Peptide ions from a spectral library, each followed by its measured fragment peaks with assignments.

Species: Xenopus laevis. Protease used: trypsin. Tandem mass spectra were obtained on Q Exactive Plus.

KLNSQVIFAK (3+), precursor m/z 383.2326
<pre>
84.0448, 48 <imm Q-NH3>
84.0811, 46 <imm K-NH3>
86.0968, 100 <imm L/I>
98.9841, 27
99.3965, 12
104.5556, 8
110.0713, 10
120.0805, 31 <imm F>
129.1019, 44 <y1-H2O>
130.0859, 27 <y1-NH3>
147.1121, 39 <y1>
218.1488, 42 <y2>
285.0083, 8
285.0394, 27
364.8566, 22
365.2153, 53 <y3>
387.1950, 8
404.2229, 14
460.2863, 29 <y4-H2O>
478.2993, 15 <y4>
553.4692, 8
577.3621, 12 <y5>
</pre>
Match confidence: 99%

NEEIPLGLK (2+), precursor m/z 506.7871
<pre>
72.0813, 25
84.0446, 7 <imm E-H2O>
86.0968, 100 <imm L/I>
87.0557, 23 <a1>
88.0398, 13
102.0553, 21 <imm E>
110.0715, 21
120.0812, 6
129.1019, 9 <y1-H2O>
132.5115, 6
147.1121, 6 <y1>
175.1188, 9
199.0708, 10
216.0977, 30 <a2>
244.0926, 37 <b2>
268.1639, 13 <int. PLG>
296.0855, 7
301.0598, 10
317.2172, 10 <y3>
328.9164, 6
339.0844, 7
353.2539, 11
373.1306, 7 <b3>
381.2477, 10 <int. IPLG>
408.8815, 91
527.3536, 88 <y5>
640.4381, 23 <y6>
769.4788, 11 <y7>
</pre>
Match confidence: 99%

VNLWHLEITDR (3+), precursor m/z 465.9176
<pre>
110.0713, 64 <imm H>
120.0805, 16
129.1022, 34
130.0862, 8
136.0753, 21
141.1019, 18
147.1127, 16
159.0912, 43 <imm W>
169.0962, 22
169.1327, 30
175.1188, 48 <y1>
183.1119, 6
197.0914, 7 <b2-NH3>
199.1799, 44
200.1387, 29 <int. NL-CO>
203.1204, 19
214.1187, 38 <b2>
223.1545, 9 <int. HL-CO>
227.1747, 15
228.1337, 28 <int. NL>
231.1149, 8
233.1316, 64
250.1182, 41
251.1502, 15 <int. HL>
261.1266, 6
276.1698, 8
278.1136, 7
307.1194, 5
324.1451, 26 <int. WH>
335.7266, 5
341.2172, 17
391.1934, 31 <y3>
393.0839, 18
411.2598, 7
414.2109, 7 <int. NLW>
437.2290, 30 <int. LWH>
442.2345, 77 <y7++>
460.3112, 7
472.2882, 6
473.2896, 7
483.7746, 20
496.3553, 6
504.2739, 33 <y4>
506.2517, 5
526.7592, 17 <y8-NH3++>
534.2462, 6
535.2727, 22 <y8++>
585.3712, 7
586.3757, 8
596.8049, 6
633.3193, 55 <y5>
640.3214, 17 <y10-NH3++>
640.8243, 25 <y10-NH3++ iso1>
648.8333, 6 <y10++>
670.4491, 42
680.3552, 17
698.4501, 8
699.4566, 26
746.4026, 100 <y6>
779.4214, 24
793.5189, 6
883.4614, 60 <y7>
892.5074, 25
1069.5321, 8 <y8>
</pre>
Match confidence: 99%